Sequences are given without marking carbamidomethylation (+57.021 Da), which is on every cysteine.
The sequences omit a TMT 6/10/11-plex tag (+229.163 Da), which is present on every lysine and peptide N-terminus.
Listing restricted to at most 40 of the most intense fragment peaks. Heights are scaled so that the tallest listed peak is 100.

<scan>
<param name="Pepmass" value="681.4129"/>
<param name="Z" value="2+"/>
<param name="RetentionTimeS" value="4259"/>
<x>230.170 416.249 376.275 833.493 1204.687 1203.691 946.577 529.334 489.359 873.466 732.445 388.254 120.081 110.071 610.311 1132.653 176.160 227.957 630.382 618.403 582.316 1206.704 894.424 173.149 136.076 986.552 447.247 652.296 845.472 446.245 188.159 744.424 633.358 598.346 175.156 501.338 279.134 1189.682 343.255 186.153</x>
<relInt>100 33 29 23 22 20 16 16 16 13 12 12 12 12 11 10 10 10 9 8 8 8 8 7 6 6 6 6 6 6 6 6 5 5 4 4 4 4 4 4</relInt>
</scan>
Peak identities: 376.275 [y1 +K]; 489.359 [y2 +L]; 618.403 [y3 +E]; 732.445 [y4 +N]; 833.493 [y5 +T]; 946.577 [y6 +I]; 416.249 [b1 +W]; 529.334 [b2 +I]; 630.382 [b3 +T]; 744.424 [b4 +N]; 873.466 [b5 +E]; 986.552 [b6 +L]; 388.254 [a1]; 501.338 [a2]; 845.472 [a5]; 230.170 [tag ion]
What it could be:
1) WITNELK (99%)
Mods: only the fixed ones
Elemental formula: C58[13C]8H106N12[15N]2O16
Matched intensity: 61%
Cleavages seen: 6 of 6
Observed mass: 1360.811 Da

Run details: Species of origin: Drosophila melanogaster. The sample: material: embryos; time: 18-24 h after egg laying; extract: anti-HA immunoprecipitation; mixed conditions: BRWD3-HA IP and Oregon-R control IP, 3 replicates each. The sample was digested using trypsin. The mass spectrometer used was Orbitrap Fusion, with HCD as the fragmentation method.